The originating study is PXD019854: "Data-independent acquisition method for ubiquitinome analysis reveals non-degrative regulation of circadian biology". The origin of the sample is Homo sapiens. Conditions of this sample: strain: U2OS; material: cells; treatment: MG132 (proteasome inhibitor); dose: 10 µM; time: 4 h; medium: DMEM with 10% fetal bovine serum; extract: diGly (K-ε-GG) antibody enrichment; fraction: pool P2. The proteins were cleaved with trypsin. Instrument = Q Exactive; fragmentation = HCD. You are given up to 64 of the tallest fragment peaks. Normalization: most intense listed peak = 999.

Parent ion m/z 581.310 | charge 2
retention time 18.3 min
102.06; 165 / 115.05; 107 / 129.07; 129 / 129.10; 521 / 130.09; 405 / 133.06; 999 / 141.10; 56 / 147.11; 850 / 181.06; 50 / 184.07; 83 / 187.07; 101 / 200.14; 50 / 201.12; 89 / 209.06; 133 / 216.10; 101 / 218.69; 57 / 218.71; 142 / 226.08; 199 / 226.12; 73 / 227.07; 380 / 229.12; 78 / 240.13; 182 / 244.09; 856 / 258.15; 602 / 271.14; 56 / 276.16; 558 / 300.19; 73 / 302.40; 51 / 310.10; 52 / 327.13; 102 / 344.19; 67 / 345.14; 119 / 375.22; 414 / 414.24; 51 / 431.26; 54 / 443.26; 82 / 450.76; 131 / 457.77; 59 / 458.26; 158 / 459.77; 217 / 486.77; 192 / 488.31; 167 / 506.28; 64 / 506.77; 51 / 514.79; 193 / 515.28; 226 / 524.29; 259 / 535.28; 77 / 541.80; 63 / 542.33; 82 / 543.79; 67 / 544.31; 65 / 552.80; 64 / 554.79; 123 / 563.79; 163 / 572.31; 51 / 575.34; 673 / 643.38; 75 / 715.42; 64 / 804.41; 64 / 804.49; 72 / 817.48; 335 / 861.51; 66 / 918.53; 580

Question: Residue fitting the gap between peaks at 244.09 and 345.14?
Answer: Here the gap is 101.05, a match for threonine (T) with its residue mass of 101.05.

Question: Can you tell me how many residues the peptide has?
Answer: Length: 9 residues.

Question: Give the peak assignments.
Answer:
102.06: imm. E
129.10: y1-H2O
130.09: y1-NH3
147.11: y1
201.12: int. SI
216.10: a2
226.08: b2-H2O
227.07: b2-NH3
229.12: int. VE
244.09: b2
258.15: y2-H2O
276.16: y2
300.19: int. SIV
327.13: b3-H2O
344.19: int. TK[GG]
345.14: b3
375.22: y3
443.26: int. K[GG]SI
450.76: y7-H2O^2
459.77: y7^2
488.31: y4
514.79: y8-H2O^2
515.28: y8-NH3^2
542.33: int. K[GG]SIV
572.31: p-H2O^2
575.34: y5
817.48: y6
918.53: y7

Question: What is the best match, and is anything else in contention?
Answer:
  DQTK[GG]SIVEK 99%

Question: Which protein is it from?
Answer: Reticulon-3 (RTN3, O95197), residues 1010 to 1018.

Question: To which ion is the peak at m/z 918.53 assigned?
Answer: m/z 918.53 is y7: the last 7 residues (TKSIVEK), charge 1+.

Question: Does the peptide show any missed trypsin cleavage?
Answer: Zero missed sites.